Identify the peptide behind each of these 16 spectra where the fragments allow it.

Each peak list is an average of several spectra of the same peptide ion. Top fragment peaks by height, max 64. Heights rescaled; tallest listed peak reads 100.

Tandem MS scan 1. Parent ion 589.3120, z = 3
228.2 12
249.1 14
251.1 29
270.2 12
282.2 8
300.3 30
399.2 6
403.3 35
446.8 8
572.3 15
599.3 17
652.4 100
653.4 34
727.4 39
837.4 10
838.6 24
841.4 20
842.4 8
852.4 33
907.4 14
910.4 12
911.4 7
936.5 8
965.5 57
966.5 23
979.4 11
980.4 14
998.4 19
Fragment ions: 251.1 is b2 | 652.4 is y6 | 653.4 is y6 M+1 | 727.4 is b6 | 838.6 is y8 | 841.4 is b7 | 842.4 is b7 M+1 | 910.4 is b8-18 | 998.4 is b9-17
Putative IDs: {"HIFAEENSSVAAPL[Label:13C(6)]FK": "90%"}
Mods: a heavy SILAC label on L14; Calculated mass: 1764.9142 Da; Protein match: Cardiolipin synthase A (clsA, P0A6H8); Residues whose order the peaks leave open: H1-I2, F3-E6, S9-V10, A11-K16

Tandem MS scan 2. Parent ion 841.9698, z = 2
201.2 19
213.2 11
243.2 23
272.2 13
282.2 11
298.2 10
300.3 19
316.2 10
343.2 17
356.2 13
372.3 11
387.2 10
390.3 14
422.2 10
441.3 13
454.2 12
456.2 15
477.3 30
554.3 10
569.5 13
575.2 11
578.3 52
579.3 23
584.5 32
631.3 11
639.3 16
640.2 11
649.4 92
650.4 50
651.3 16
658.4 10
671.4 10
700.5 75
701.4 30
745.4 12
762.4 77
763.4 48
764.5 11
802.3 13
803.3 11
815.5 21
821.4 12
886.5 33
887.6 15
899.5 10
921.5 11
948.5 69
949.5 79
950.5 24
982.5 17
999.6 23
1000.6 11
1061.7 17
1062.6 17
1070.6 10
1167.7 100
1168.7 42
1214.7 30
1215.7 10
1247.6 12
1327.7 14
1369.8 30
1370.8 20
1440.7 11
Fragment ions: 201.2 is b2 | 372.3 is y3-17 | 584.5 is y11(2+) | 700.5 is y6 | 701.4 is y6 M+1 | 815.5 is y7 | 886.5 is y8 | 887.6 is y8 M+1 | 999.6 is y9 | 1000.6 is y9 M+1 | 1062.6 is b11-18 | 1070.6 is y10 | 1167.7 is y11 | 1168.7 is y11 M+1 | 1369.8 is y13 | 1370.8 is y13 M+1
Putative IDs: {"ISIN[Deamidated]SPALADPTLITR": "99%"}
Mods: deamidation on N4; Calculated mass: 1681.9251 Da; Protein match: Imidazole glycerol phosphate synthase subunit HisF (hisF, P60664); Residues whose order the peaks leave open: I1-S2, N4-S5, P11-R16

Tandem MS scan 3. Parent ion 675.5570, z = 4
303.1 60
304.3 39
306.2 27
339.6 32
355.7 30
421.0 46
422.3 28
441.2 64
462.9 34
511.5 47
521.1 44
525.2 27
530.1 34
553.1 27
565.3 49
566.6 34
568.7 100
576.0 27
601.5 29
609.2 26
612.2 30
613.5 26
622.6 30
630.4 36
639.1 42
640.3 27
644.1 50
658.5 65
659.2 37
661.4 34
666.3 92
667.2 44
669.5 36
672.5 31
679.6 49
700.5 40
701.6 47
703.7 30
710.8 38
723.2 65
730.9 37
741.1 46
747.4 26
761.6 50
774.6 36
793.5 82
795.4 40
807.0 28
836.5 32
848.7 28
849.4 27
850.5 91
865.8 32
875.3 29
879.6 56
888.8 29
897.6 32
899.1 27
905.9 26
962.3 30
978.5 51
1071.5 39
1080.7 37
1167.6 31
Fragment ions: 303.1 is y2 | 553.1 is b6 | 565.3 is y4 | 793.5 is y6 | 850.5 is y7 | 978.5 is y8
Putative IDs: {"LPPASSSTTSGASNTSSTSQGDIM[Oxidation]DQR": "90%"}
Mods: oxidation on M24; Calculated mass: 2698.1988 Da; Protein match: Modulator of FtsH protease HflK (hflK, P0ABC7); Residues whose order the peaks leave open: L1-S6, S7-S19, D22-I23, M24-D25, Q26-R27

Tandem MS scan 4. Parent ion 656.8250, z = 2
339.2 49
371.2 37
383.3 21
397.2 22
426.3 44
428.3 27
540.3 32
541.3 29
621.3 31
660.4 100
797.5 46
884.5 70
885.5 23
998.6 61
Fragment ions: 660.4 is y6 | 797.5 is y7 | 884.5 is y8 | 885.5 is y8 M+1 | 998.6 is y9
Putative IDs: {"DGAANSHAAIMVR": "90%"}
Mods: none; Calculated mass: 1311.6354 Da; Protein match: Phosphoenolpyruvate-dependent phosphotransferase system (ptsP, P37177); Residues whose order the peaks leave open: D1-A4, A8-R13

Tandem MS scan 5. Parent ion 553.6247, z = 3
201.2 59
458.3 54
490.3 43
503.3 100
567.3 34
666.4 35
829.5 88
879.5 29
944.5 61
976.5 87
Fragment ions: 201.2 is y3(2+) | 829.5 is y7 | 944.5 is y8
Putative IDs: {"NTVGDN[Deamidated]LDDLVTILR": "30%", "N[Deamidated]TVGDNLDDLVTILR": "25%"}
Same sequence; the site is what is uncertain.

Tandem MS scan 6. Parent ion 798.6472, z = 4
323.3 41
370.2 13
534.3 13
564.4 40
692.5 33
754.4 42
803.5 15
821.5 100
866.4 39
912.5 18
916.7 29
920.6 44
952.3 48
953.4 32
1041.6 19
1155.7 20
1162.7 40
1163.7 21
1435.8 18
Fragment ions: 323.3 is y3 | 564.4 is y5 | 692.5 is y6 | 754.4 is b7-17 | 803.5 is y7-18 | 821.5 is y7 | 866.4 is y16(2+) or b8-18 | 916.7 is y17(2+) | 920.6 is y8 | 952.3 is y18(2+) | 1041.6 is b10-17 | 1162.7 is y11 | 1163.7 is y11 M+1 | 1435.8 is y13
Putative IDs: {"IHGVNYSISSAC[Carbamidomethyl]ATSAHC[Carbamidomethyl]IGNAVEQIQL[Label:13C(6)]GK": "90%"}
Mods: carbamidomethylation on C12, carbamidomethylation on C18 and a heavy SILAC label on L28; Calculated mass: 3190.5595 Da; Protein match: 3-oxoacyl-[acyl-carrier-protein] synthase 1 (fabB, P0A953); Residues whose order the peaks leave open: I1-C12, T14-H17, C18-I19, G20-A22, I26-Q27, L28-K30

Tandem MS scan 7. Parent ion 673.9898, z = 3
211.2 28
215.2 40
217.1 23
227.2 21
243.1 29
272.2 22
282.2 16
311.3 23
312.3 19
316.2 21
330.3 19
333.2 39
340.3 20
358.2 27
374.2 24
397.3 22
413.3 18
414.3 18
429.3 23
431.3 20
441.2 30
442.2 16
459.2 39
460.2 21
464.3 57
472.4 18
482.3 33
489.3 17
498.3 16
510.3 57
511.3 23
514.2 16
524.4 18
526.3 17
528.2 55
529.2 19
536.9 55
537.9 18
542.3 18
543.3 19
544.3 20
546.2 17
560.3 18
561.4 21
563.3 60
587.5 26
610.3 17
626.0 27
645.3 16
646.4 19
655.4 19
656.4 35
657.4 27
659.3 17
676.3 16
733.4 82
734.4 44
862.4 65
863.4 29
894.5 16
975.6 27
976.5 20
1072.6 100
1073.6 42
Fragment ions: 215.2 is a2 | 243.1 is b2 | 282.2 is y5(2+) | 316.2 is y3-17 | 333.2 is y3 | 358.2 is b3 | 441.2 is b4-18 | 459.2 is b4 | 464.3 is y4 | 514.2 is b10-18(2+) | 528.2 is b5-18 | 529.2 is b5-18 M+1 | 536.9 is y10(2+) | 546.2 is b5 | 563.3 is y5 | 587.5 is y11(2+) | 659.3 is b6-18 or y6-17 | 676.3 is y6 | 733.4 is y7 | 862.4 is y8 | 863.4 is y8 M+1 | 975.6 is y9 | 976.5 is y9 M+1 | 1072.6 is y10 | 1073.6 is y10 M+1
Putative IDs: {"C[Pyro-carbamidomethyl]VDTSMGLTPLEGLVMGTR": "99%"}
Mods: cyclised carbamidomethylation on C1; Calculated mass: 2018.9475 Da; Protein match: Acetate kinase (ackA, P0A6A3); Residues whose order the peaks leave open: C1-V2, M6-L8, G17-R19

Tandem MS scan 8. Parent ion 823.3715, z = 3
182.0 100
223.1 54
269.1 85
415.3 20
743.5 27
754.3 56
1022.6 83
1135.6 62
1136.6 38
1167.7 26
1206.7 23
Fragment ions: 182.0 is y1 | 269.1 is y2 | 743.5 is b6 | 1022.6 is y9 | 1135.6 is y10 | 1136.6 is y10 M+1 | 1206.7 is y11
Putative IDs: {"FEHIESYQNNAITGTHEEVSY": "90%"}
Mods: none; Calculated mass: 2467.0928 Da; Protein match: Fe(3+) dicitrate transport protein FecA (fecA, P13036); Residues whose order the peaks leave open: F1-S6, Y7-N10, T13-V19

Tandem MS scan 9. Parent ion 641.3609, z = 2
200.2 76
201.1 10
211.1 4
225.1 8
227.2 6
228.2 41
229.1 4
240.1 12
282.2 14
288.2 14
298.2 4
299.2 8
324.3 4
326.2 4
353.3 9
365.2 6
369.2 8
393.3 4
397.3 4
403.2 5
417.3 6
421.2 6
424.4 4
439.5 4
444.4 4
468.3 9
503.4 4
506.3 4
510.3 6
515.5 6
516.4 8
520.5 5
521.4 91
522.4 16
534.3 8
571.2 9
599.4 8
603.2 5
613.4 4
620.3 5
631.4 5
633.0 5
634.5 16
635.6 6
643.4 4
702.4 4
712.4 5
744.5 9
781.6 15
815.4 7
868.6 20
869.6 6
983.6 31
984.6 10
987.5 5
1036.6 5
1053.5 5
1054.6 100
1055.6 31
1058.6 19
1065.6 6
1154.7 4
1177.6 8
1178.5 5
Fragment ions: 200.2 is a2 | 211.1 is b2-17 | 228.2 is b2 | 282.2 is b3-17 | 299.2 is b3 | 353.3 is y3 | 397.3 is b4-17 | 424.4 is y4 | 503.4 is y5-18 | 521.4 is y5 | 522.4 is y5 M+1 | 620.3 is a6 | 631.4 is b6-17 | 634.5 is y6 | 635.6 is y6 M+1 | 781.6 is y7 | 868.6 is y8 | 869.6 is y8 M+1 | 983.6 is y9 | 984.6 is y9 M+1 | 1036.6 is y10-18 | 1054.6 is y10 | 1055.6 is y10 M+1
Putative IDs: {"NIADSFLPAL[Label:13C(6)]SK": "99%"}
Mods: a heavy SILAC label on L10; Calculated mass: 1280.7072 Da; Protein match: Gamma-glutamyl phosphate reductase (proA, P07004); Residues whose order the peaks leave open: N1-I2, L10-K12

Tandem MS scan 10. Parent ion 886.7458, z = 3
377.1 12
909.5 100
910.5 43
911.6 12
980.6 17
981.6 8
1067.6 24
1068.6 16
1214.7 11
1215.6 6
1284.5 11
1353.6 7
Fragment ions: 909.5 is y9 | 910.5 is y9 M+1 | 980.6 is y10 | 981.6 is y10 M+1 | 1067.6 is y11 | 1068.6 is y11 M+1 | 1214.7 is y12 | 1215.6 is y12 M+1 | 1284.5 is b11
Putative IDs: {"APGWPWNDMTQC[Carbamidomethyl]FSAPPAAAIVDR": "60%"}

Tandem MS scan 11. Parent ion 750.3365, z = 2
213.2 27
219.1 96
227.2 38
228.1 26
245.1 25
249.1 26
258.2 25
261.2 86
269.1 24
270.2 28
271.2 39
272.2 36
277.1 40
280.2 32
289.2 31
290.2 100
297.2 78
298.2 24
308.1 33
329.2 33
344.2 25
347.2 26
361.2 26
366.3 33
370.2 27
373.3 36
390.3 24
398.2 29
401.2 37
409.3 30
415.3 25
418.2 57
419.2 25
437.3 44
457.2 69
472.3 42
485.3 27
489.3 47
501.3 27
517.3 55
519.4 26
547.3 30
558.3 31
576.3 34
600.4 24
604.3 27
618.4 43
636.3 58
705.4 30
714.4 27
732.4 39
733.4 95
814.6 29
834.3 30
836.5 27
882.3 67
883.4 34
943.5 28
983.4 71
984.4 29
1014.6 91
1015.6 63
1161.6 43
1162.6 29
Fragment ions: 219.1 is b2 | 290.2 is b3 | 344.2 is b4-17 | 361.2 is b4 | 390.3 is a5 | 418.2 is b5 | 489.3 is a6 | 517.3 is b6 | 600.4 is b7-18 | 618.4 is b7 | 714.4 is y5 | 882.3 is y7 | 883.4 is y7 M+1 | 983.4 is y8 | 984.4 is y8 M+1
Putative IDs: {"AFAAGVTPAQC[Carbamidomethyl]FEM": "99%"}
Mods: carbamidomethylation on C11; Calculated mass: 1498.6585 Da; Protein match: Tryptophan synthase alpha chain (trpA, P0A877); Residues whose order the peaks leave open: A1-F2, P8-A9, Q10-M14

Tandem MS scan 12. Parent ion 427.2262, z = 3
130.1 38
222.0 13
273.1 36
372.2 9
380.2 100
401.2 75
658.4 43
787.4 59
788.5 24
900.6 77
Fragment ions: 380.2 is b3 | 401.2 is y3 | 658.4 is y5 | 787.4 is y6 | 788.5 is y6 M+1 | 900.6 is y7
Putative IDs: {"IHELEEKEPR": "90%"}
Mods: none; Calculated mass: 1278.6568 Da; Residues whose order the peaks leave open: I1-E3, E6-K7, E8-R10

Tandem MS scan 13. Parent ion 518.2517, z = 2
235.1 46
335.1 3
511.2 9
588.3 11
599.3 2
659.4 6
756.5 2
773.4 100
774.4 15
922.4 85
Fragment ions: 235.1 is a2 | 588.3 is y5 | 659.4 is y6 | 756.5 is y8-17 | 773.4 is y8 | 774.4 is y8 M+1 | 922.4 is y9
Putative IDs: {"IC[Methylthio]GGAENVVK": "90%"}
Mods: methylthio (MMTS) blocking on C2; Calculated mass: 1034.4889 Da; Protein match: Prophage lipoprotein Bor homolog (borD, P77330); Residues whose order the peaks leave open: E6-K10

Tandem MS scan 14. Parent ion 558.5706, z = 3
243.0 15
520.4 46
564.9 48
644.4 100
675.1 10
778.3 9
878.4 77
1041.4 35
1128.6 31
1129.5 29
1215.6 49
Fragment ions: 243.0 is y4(2+) | 520.4 is y13(3+) | 564.9 is y9(2+) | 644.4 is y5 | 778.3 is b7-18 | 878.4 is y7 | 1041.4 is y8 | 1128.6 is y9 | 1215.6 is y10
Putative IDs: {"DKNTSSYSFC[Carbamidomethyl]HDGR": "90%"}
Mods: carbamidomethylation on C10; Calculated mass: 1672.6900 Da; Protein match: Putative transposon gamma-delta 80.3 kDa protein (tnpX, Q00042); Residues whose order the peaks leave open: K2-T4, S8-F9, H11-R14

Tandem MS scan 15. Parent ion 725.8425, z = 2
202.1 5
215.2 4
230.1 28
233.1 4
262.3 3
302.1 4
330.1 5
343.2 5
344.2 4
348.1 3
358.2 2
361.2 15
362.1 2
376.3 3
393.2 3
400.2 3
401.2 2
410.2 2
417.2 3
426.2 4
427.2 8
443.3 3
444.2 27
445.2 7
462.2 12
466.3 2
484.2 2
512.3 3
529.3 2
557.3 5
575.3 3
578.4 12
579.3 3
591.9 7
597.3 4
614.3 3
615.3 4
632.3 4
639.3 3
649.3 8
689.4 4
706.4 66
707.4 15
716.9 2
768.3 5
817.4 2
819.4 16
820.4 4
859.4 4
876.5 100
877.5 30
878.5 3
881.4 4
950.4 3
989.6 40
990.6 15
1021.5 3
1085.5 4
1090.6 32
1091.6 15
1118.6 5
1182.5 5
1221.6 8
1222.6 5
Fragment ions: 202.1 is a2 | 230.1 is b2 | 262.3 is y2 | 343.2 is b3-18 | 361.2 is b3 | 362.1 is b3 M+1 | 376.3 is y3-17 | 393.2 is y3 | 410.2 is y8(2+) | 444.2 is b4-18 | 462.2 is b4 | 557.3 is b5-18 | 575.3 is b5 | 578.4 is y5 | 579.3 is y5 M+1 | 614.3 is b6-18 | 615.3 is b6-17 | 649.3 is y6 | 689.4 is y7-17 | 706.4 is y7 | 707.4 is y7 M+1 | 716.9 is p-18(2+) | 819.4 is y8 | 820.4 is y8 M+1 | 859.4 is y9-17 | 876.5 is y9 | 877.5 is y9 M+1 | 989.6 is y10 | 990.6 is y10 M+1 | 1090.6 is y11 | 1091.6 is y11 M+1 | 1221.6 is y12 | 1222.6 is y12 M+1
Putative IDs: {"NN[Deamidated]MTIGIGAGQMSR": "60%", "N[Deamidated]NMTIGIGAGQMSR": "35%"}
Same sequence; the site is what is uncertain.
Protein match: Bifunctional purine biosynthesis protein PurH (purH, P15639)

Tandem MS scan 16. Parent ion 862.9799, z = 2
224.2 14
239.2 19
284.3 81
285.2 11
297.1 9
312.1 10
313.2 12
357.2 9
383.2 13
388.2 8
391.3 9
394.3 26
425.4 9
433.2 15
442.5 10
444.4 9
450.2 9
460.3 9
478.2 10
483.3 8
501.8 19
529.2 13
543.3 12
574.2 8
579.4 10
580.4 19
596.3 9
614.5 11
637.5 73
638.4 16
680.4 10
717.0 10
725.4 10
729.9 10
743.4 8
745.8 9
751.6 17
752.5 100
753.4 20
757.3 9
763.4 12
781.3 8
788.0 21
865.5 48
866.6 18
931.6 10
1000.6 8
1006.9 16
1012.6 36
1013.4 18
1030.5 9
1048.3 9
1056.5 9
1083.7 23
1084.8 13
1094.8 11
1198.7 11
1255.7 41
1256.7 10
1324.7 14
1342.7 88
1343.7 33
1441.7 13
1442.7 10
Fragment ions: 284.3 is b3 | 383.2 is b4 | 394.3 is y4 | 580.4 is y6 | 637.5 is y7 | 638.4 is y7 M+1 | 752.5 is y8 | 753.4 is y8 M+1 | 865.5 is y9 | 866.6 is y9 M+1 | 1012.6 is y10 | 1013.4 is y10 M+1 | 1083.7 is y11 | 1084.8 is y11 M+1 | 1198.7 is y12 | 1255.7 is y13 | 1256.7 is y13 M+1 | 1324.7 is y14-18 | 1342.7 is y14 | 1343.7 is y14 M+1 | 1441.7 is y15 | 1442.7 is y15 M+1
Putative IDs: {"GLIVSGDAFIN[Deamidated]GSVGL[Label:13C(6)]AK": "99%"}
Mods: deamidation on N11 and a heavy SILAC label on L16; Calculated mass: 1723.9452 Da; Protein match: 5'-methylthioadenosine/S-adenosylhomocysteine nucleosidase (mtnN, P0AF12); Residues whose order the peaks leave open: G1-I3, S13-V14, G15-K18

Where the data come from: Sample: Escherichia coli. Precursors were fragmented using HCD. Fragment m/z values are accurate only to about 0.5.